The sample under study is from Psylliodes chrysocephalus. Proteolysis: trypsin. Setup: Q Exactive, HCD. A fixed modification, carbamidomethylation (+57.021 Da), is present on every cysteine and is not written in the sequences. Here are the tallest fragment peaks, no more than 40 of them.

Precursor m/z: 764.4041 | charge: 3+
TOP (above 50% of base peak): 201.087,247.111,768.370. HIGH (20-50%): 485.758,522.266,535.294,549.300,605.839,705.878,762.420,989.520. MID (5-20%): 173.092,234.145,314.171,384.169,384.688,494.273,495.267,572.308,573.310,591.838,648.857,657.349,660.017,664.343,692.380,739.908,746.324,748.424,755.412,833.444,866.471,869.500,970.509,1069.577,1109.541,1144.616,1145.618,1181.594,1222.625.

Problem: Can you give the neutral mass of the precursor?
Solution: Multiplying (m/z − 1.00728) by 3 gives a neutral mass of 2290.190 Da.

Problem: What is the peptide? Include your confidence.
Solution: {"AELPSHVVHVLNNLPTSVHPM": "99%"}

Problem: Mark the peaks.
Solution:
  173.092 a2
  201.087 b2
  247.111 y2
  314.171 b3
  384.169 y3
  384.688 y7²⁺
  485.758 b9²⁺
  522.266 int PTSVH
  535.294 b10²⁺
  591.838 b11²⁺
  648.857 b12²⁺
  657.349 int PSHVVH
  660.017 y18³⁺
  705.878 b13²⁺
  762.420 b14²⁺
  768.370 y7
  833.444 b8
  970.509 b9
  989.520 y18²⁺
  1069.577 b10
  1109.541 y10
  1222.625 y11